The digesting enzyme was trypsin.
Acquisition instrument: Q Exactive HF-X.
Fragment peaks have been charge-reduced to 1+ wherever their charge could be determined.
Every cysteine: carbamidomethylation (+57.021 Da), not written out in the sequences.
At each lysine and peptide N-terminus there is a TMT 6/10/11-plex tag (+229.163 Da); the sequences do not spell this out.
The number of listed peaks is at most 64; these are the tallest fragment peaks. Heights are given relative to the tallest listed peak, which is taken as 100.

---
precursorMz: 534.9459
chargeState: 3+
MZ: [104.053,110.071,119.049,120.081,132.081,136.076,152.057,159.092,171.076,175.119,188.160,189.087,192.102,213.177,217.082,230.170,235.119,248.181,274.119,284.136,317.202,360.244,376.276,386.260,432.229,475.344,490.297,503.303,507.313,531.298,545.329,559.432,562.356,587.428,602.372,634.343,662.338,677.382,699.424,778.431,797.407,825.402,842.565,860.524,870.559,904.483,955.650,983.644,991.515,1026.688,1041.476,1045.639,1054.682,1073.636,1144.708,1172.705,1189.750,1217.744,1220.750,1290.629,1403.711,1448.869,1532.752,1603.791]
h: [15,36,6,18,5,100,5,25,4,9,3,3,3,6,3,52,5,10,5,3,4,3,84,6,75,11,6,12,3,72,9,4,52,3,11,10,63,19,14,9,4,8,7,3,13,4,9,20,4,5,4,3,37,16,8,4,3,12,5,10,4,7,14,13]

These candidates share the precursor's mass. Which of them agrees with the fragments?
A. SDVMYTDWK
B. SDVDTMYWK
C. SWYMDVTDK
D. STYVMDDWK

A, SDVMYTDWK. Matched b and y ions by option: 10 for A, 6 for B, 2 for C and 5 for D.

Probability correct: 99%
Identified fragments:
  104.05 imm(M)
  136.08 imm(Y)
  159.09 imm(W)
  189.09 internal TD-CO
  217.08 internal TD
  230.17 intact tag
  317.20 b1
  376.28 y1
  432.23 b2
  503.30 a3
  531.30 b3
  545.33 y2-NH3
  562.36 y2
  634.34 a4
  662.34 b4
  677.38 y3
  778.43 y4
  797.41 a5
  825.40 b5
  1041.48 b7